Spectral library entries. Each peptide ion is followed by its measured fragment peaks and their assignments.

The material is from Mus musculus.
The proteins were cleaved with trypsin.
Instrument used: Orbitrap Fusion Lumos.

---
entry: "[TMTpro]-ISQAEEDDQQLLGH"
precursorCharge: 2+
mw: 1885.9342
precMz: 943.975
mz: [110.071, 156.077, 167.093, 178.061, 195.088, 201.087, 213.098, 216.098, 230.170, 231.061, 239.113, 244.093, 257.124, 259.092, 305.214, 308.172, 308.193, 326.182, 336.167, 342.093, 355.125, 359.119, 372.151, 390.303, 416.178, 418.298, 439.266, 445.155, 452.141, 470.151, 485.235, 505.330, 550.298, 560.184, 599.193, 605.394, 615.378, 633.389, 676.432, 678.356, 688.241, 704.425, 775.275, 805.473, 810.412, 833.468, 903.330, 934.513, 962.510, 1059.525, 1077.536, 1174.553, 1192.563, 1209.589, 1292.625, 1320.619, 1337.648, 1420.686, 1431.661, 1448.680, 1469.653, 1561.764, 1674.841, 1731.847]
intensity: [39, 99, 9, 5, 17, 5, 100, 4, 9, 3, 3, 7, 5, 4, 16, 4, 3, 29, 3, 6, 5, 8, 5, 19, 3, 59, 14, 3, 4, 7, 3, 18, 6, 4, 3, 7, 8, 42, 6, 5, 4, 58, 3, 5, 4, 64, 3, 5, 37, 3, 30, 4, 51, 8, 5, 32, 9, 7, 5, 33, 4, 12, 4, 8]
annotation: ["immonium H", "y1", null, null, "y2-H2O", "int AE", "y2", "int SQ", null, "int DD", null, "int DQ", "int QQ", "int EE", "cleaved tag", "y3-H2O", null, "y3", null, null, null, "int DDQ", "int DQQ", "a1", "int SQAE", "b1", "y4", "int AEED", null, null, "int DQQL", "b2", "y5-NH3", null, null, "a3", "b3-H2O", "b3", "a4", "y6-NH3", null, "b4", null, "a5", "y7", "b5", null, "a6", "b6", "b7-H2O", "b7", "b8-H2O", "b8", null, "a9", "b9", null, "a10", "b10-NH3", "b10", "y13", "b11", "b12", null]
Confidence: high, 99%

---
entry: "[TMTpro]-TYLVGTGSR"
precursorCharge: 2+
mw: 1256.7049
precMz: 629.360
mz: [110.071, 112.087, 115.087, 116.071, 120.081, 136.076, 157.108, 158.093, 175.111, 175.119, 230.170, 232.177, 233.181, 245.125, 262.152, 277.155, 284.136, 302.146, 305.215, 319.173, 321.208, 323.225, 362.237, 378.202, 378.268, 403.194, 406.263, 420.221, 424.195, 435.225, 442.204, 451.320, 460.216, 472.189, 477.242, 532.342, 541.332, 559.285, 569.327, 576.312, 597.830, 626.363, 654.417, 682.411, 689.394, 753.485, 781.479, 838.502, 852.459, 863.965, 911.561, 939.549, 953.507, 996.571, 1010.534, 1025.543, 1028.550, 1052.550, 1079.559, 1096.579, 1125.573, 1213.688, 1221.692, 1239.705]
intensity: [9, 9, 4, 5, 11, 4, 4, 18, 4, 69, 24, 5, 10, 13, 5, 6, 4, 18, 18, 9, 5, 9, 5, 4, 6, 10, 27, 8, 5, 4, 7, 8, 21, 5, 25, 7, 4, 9, 36, 15, 6, 4, 8, 61, 16, 4, 37, 17, 27, 5, 4, 5, 16, 4, 8, 9, 29, 6, 18, 100, 8, 14, 5, 24]
annotation: [null, "immonium R-NH3", null, null, null, "immonium Y", "y1-H2O", "y1-NH3", null, "y1", null, null, null, "y2-NH3", "y2", "int YL", null, "y3-NH3", "cleaved tag", "y3", null, null, null, null, "a1", "y4-NH3", "b1", "y4", null, null, null, null, "y5-NH3", null, "y5", null, "a2", "y6-NH3", "b2", "y6", null, null, "a3", "b3", "y7", "a4", "b4", "b5", "y8", null, null, "b6", null, "b7", null, null, null, null, null, null, null, null, null, null]
Confidence: high, 99%

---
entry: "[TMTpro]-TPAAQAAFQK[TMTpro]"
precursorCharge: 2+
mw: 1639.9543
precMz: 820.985
mz: [169.096, 230.170, 232.176, 240.133, 248.193, 305.214, 362.235, 362.271, 368.192, 378.266, 388.251, 388.287, 404.282, 405.259, 406.261, 439.228, 451.319, 463.283, 510.266, 546.356, 562.352, 564.404, 574.351, 579.377, 598.350, 617.394, 626.346, 635.440, 645.388, 677.415, 726.446, 736.432, 773.446, 780.422, 785.389, 789.427, 797.482, 811.978, 842.421, 844.482, 868.519, 890.536, 915.519, 943.412, 979.553, 996.576, 1005.561, 1014.452, 1034.592, 1062.585, 1067.614, 1075.567, 1079.593, 1190.645, 1218.680, 1235.704, 1336.751, 1398.702, 1409.782, 1411.783, 1416.775, 1479.803, 1480.812, 1623.941]
intensity: [4, 28, 6, 5, 4, 30, 20, 4, 11, 20, 6, 8, 6, 4, 100, 8, 60, 7, 6, 6, 8, 7, 19, 27, 5, 5, 6, 58, 20, 7, 33, 14, 23, 19, 4, 52, 31, 6, 16, 23, 30, 28, 25, 50, 7, 11, 9, 8, 4, 17, 13, 7, 7, 9, 5, 67, 5, 4, 4, 5, 4, 11, 37, 12]
annotation: ["int PA", null, null, "int PAA", null, "cleaved tag", null, null, "int PAAQ", "a1", null, null, null, null, "b1", "int PAAQA", "y1", null, "int PAAQAA", "a3", "y2-NH3", null, "b3", "y2", null, "a4", null, null, "b4", null, "y3", null, "b5", null, null, null, "y4", "precursor-H2O 2+", null, "b6", "y5", null, "b7", null, "y6-NH3", "y6", null, null, "a8", "b8", "y7", null, null, "b9", "y9-NH3", "y9", null, null, null, null, null, null, null, null]
Confidence: high, 99%

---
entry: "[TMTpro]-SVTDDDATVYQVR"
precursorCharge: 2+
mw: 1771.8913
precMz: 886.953
mz: [120.603, 136.076, 155.082, 158.092, 159.244, 172.600, 175.119, 230.169, 257.162, 288.790, 305.215, 364.250, 391.195, 392.247, 402.246, 443.261, 491.315, 503.614, 546.260, 565.305, 592.363, 792.431, 822.413, 836.462, 937.445, 951.489, 1008.479, 1066.517, 1091.518, 1109.525, 1181.570, 1208.589, 1282.590, 1468.692, 1514.425, 1543.744, 1555.745, 1574.756, 1599.763, 1601.746, 1607.172, 1611.770, 1615.775, 1617.777, 1645.773, 1657.708]
intensity: [3, 6, 3, 3, 3, 3, 25, 7, 6, 5, 9, 4, 5, 15, 5, 4, 13, 4, 8, 5, 6, 6, 9, 75, 18, 44, 7, 41, 8, 9, 6, 8, 14, 9, 5, 7, 5, 8, 19, 6, 5, 12, 29, 100, 7, 5]
annotation: [null, "immonium Y", null, "y1-NH3", null, null, "y1", null, "y2-NH3", null, "cleaved tag", "a1", "int VYQ", "b1", "y3", null, "b2", null, null, "y4", "b3", null, "b5", "y7", "b6", "y8", "b7", "y9", "b8-H2O", "b8", null, "b9", "y11", null, null, null, null, null, null, null, null, null, null, null, null, null]
Confidence: high, 99%